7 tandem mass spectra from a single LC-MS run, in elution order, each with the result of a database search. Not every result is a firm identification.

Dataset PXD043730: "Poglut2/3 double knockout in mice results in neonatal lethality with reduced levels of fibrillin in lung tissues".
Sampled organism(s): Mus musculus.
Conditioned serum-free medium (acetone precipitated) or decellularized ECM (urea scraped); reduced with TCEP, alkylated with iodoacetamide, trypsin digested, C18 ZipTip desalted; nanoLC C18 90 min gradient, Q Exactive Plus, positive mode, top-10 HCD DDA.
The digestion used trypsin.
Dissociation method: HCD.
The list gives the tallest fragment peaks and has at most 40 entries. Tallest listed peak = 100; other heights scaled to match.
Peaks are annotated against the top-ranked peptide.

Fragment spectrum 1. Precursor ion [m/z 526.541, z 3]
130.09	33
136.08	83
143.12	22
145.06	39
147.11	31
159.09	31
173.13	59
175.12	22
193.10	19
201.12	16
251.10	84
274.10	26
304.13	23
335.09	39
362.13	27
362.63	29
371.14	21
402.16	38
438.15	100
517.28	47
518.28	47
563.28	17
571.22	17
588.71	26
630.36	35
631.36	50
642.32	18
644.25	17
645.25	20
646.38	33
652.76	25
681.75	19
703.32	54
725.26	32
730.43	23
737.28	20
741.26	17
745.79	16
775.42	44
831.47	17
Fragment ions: 147.11 y1 +K; 703.32 y6; 571.22 y9^2 +WVD[Cation:Ca]; 652.76 y10^2 +Y; 745.79 y12^2 +GE; 145.06 b2 +SG; 274.10 b3 +E; 130.09 y1-17; 644.25 y10-17^2; 737.28 y12-17^2; 136.08 imm(Y); 159.09 imm(W)
Peptide: SGEYWVDPNQGC[Carbamidomethyl]K plus a calcium ion in place of two protons (+37.947 Da), site not determined (0.90)
Measured neutral mass: 1576.601 Da

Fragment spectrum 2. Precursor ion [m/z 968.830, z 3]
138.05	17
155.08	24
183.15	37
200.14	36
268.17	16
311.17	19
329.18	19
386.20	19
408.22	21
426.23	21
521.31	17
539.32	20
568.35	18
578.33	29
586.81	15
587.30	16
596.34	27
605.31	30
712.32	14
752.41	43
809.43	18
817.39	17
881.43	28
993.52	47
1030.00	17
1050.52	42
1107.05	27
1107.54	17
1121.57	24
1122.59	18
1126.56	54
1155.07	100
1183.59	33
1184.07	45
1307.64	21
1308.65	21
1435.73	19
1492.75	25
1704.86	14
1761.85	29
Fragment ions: 752.41 y8; 809.43 y9 +G; 993.52 y11 +PS; 1050.52 y12 +G; 1121.57 y13 +A; 1307.64 y15 +GE; 1492.75 y16 +K[Carbamidomethyl]; 1761.85 y19 +PGD; 881.43 y19^2; 1155.07 y26^2; 1183.59 y27^2 +G; 329.18 b4; 426.23 b5 +P; 539.32 b6 +I; 596.34 b7 +G; 1308.65 y30-17^2; 311.17 b4-18; 408.22 b5-18; 521.31 b6-18; 578.33 b7-18; 568.35 a7; 155.08 GP internal; 268.17 GPI internal
Peptide: GLTGPIGPPGPAGAPGDK[Carbamidomethyl]GEAGPSGPPGPTGAR (0.35)
Measured neutral mass: 2903.468 Da

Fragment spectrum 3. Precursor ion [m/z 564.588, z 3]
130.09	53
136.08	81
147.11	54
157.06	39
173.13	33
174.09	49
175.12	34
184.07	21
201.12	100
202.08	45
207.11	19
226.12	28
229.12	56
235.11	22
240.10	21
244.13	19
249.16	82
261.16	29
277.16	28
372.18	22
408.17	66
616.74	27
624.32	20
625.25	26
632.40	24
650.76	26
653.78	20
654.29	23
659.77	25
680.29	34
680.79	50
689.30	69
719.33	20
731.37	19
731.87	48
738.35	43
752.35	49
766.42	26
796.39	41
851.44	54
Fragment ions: 147.11 y1 +K; 261.16 y2 +N; 653.78 y11^2; 689.30 y12^2 +A; 202.08 b2 +NS; 130.09 y1-17; 244.13 y2-17; 680.29 y12-18^2; 680.79 y12-17^2; 184.07 b2-18; 174.09 a2; 136.08 imm(Y); 654.29 y11^2 13C
Peptide: NSIAYLDEETGSLNK + a calcium ion in place of two protons (+37.947 Da) (site open) (0.40)
Measured neutral mass: 1690.742 Da

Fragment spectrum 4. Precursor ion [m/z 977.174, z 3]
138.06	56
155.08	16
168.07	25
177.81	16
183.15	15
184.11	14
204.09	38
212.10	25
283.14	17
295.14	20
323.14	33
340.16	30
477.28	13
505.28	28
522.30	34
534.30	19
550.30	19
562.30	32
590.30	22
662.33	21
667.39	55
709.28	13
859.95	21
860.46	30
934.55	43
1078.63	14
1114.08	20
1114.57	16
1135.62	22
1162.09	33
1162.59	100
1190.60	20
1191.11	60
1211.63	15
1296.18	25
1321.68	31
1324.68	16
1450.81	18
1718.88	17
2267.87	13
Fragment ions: 667.39 y7; 934.55 y10 +PGL; 1135.62 y13 +GGS; 1321.68 y15 +GE; 1718.88 y19; 859.95 y19^2; 1162.09 y26^2; 1190.60 y27^2 +G; 212.10 b2 +[Carbamidomethyl]-GP; 283.14 b3 +A; 340.16 b4 +G; 550.30 b6 +PI; 1211.63 b14; 184.11 a2; 522.30 a6; 860.46 y19^2 13C
Peptide: [Carbamidomethyl]-GPAGPIGPPGPAGQPGDKGEGGSPGLPGIAGPR (0.25)
Measured neutral mass: 2928.500 Da

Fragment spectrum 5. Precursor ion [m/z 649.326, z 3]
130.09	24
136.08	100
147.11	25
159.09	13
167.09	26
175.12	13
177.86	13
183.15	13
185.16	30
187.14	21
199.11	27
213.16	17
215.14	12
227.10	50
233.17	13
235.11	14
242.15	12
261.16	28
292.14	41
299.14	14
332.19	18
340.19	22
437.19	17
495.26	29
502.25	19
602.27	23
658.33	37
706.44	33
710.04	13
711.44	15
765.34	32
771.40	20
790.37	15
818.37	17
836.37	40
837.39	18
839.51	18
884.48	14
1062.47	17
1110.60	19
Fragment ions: 147.11 y1 +K; 261.16 y2 +N; 332.19 y3 +A; 495.26 y4 +Y; 658.33 y5 +Y; 771.40 y6 +L; 884.48 y7 +L; 1110.60 y9 +PE; 292.14 b2 +H[Carbamidomethyl]P; 602.27 b4 +YF; 765.34 b5 +Y; 836.37 b6 +A; 1062.47 b8 +PE; 130.09 y1-17; 437.19 b3-18; 818.37 b6-18; 167.09 a1; 199.11 PE-28 internal; 227.10 PE internal; 235.11 YA internal; 340.19 PEL internal; 136.08 imm(Y)
Peptide: H[Carbamidomethyl]PYFYAPELLYYANK (0.50); alternatively [Carbamidomethyl]-HPYFYAPELLYYANK (0.20)
Measured neutral mass: 1944.956 Da

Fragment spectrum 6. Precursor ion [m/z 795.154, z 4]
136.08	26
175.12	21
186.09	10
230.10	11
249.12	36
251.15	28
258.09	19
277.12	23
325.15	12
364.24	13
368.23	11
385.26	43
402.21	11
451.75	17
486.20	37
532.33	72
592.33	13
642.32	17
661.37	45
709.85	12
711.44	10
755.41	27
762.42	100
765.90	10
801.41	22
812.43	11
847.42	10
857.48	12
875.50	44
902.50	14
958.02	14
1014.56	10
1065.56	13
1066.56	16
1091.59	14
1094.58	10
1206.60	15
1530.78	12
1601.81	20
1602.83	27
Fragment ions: 175.12 y1 +R; 385.26 y3 +PL; 532.33 y4 +F; 661.37 y5 +E; 762.42 y6 +T; 875.50 y7 +L; 1206.60 y10 +DSE; 251.15 b2 +LH; 364.24 b3 +L; 642.32 b5 +DY; 755.41 b6 +I; 812.43 b7 +G; 1530.78 b12; 765.90 b12^2; 1601.81 b13 +A; 801.41 b13^2; 368.23 y3-17; 230.10 PC[Carbamidomethyl]-28 internal; 249.12 EF-28 internal; 258.09 PC[Carbamidomethyl] internal; 277.12 EF internal; 486.20 PC[Carbamidomethyl]LD internal; 136.08 imm(Y); 1602.83 b13 13C
Peptide: LHLDYIGPC[Carbamidomethyl]K[Carbamidomethyl]YIAPC[Carbamidomethyl]LDSELTEFPLR (0.70)
Measured neutral mass: 3176.587 Da

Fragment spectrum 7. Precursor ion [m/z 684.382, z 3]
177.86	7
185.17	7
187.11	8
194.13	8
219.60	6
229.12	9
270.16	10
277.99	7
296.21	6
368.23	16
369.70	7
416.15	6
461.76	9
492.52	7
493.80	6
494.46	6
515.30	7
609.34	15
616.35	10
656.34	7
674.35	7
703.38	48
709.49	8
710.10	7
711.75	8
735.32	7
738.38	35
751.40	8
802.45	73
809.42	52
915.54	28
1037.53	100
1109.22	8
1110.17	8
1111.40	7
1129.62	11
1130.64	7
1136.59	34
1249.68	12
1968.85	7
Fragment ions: 802.45 y8; 915.54 y9 +L; 616.35 b6; 703.38 b7 +S
Peptide: AFVAARSFVQGLGVASDVVR picked at isotope +2 (0.20); alternatively AFTERSSLIVHLRQHTR (0.05)
Measured neutral mass: 2050.124 Da (M+2 peak)